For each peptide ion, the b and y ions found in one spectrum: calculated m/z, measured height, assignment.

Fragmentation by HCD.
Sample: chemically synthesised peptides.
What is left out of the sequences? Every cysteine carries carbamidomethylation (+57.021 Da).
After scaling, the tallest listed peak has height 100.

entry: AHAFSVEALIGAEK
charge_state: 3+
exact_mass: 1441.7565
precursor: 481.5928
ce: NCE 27
m_z: [147.113, 209.103, 259.153, 276.155, 280.140, 307.158, 315.695, 347.193, 351.213, 371.680, 404.214, 407.198, 427.209, 463.740, 514.241, 517.298, 613.309, 630.382, 701.419, 742.352, 813.389, 830.462, 926.473]
y: [7, 9, 9, 8, 10, 2, 6, 9, 2, 11, 100, 14, 9, 2, 31, 97, 31, 41, 52, 46, 55, 25, 18]
assignment: ["y1", "b2", "y5^2", "y2", "b3", "b6^2", "y6^2", "y3", "y7^2", "b7^2", "y4", "b8^2", "b4", "b9^2", "b5", "y5", "b6", "y6", "y7", "b7", "b8", "y8", "b9"]

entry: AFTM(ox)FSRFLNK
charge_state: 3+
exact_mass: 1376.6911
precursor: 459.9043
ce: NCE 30
m_z: [147.113, 219.113, 261.156, 374.240, 382.724, 456.259, 529.776, 580.300, 653.834, 764.441, 911.510]
y: [58, 19, 21, 7, 6, 15, 25, 100, 24, 12, 32]
assignment: ["y1", "b2", "y2", "y3", "y6^2", "y7^2", "y8^2", "y9^2", "y10^2", "y6", "y7"]

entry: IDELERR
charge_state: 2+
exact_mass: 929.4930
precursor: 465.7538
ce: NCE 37
m_z: [175.119, 229.118, 287.177, 331.220, 351.698, 358.161, 409.212, 460.263, 471.245, 573.347, 600.288, 702.389, 756.389, 817.416]
y: [62, 25, 30, 16, 100, 19, 24, 5, 2, 5, 2, 8, 3, 10]
assignment: ["y1", "b2", "y4^2", "y2", "y5^2", "b3", "y6^2", "y3", "b4", "y4", "b5", "y5", "b6", "y6"]

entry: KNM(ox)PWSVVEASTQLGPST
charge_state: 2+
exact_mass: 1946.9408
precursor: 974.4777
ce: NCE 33
m_z: [120.066, 207.098, 243.145, 304.150, 361.172, 390.181, 474.256, 544.266, 579.784, 602.314, 623.300, 673.313, 673.824, 703.362, 760.345, 794.395, 859.413, 958.482, 1087.524, 1158.561, 1245.593, 1346.641]
y: [2, 16, 2, 100, 54, 15, 18, 10, 8, 4, 3, 7, 1, 2, 6, 2, 18, 14, 8, 7, 3, 2]
assignment: ["y1", "y2", "b2", "y3", "y4", "b3", "y5", "b9^2", "b10^2", "y6", "b11^2", "b5", "b12^2", "y7", "b6", "b14^2", "b7", "b8", "b9", "b10", "b11", "b12"]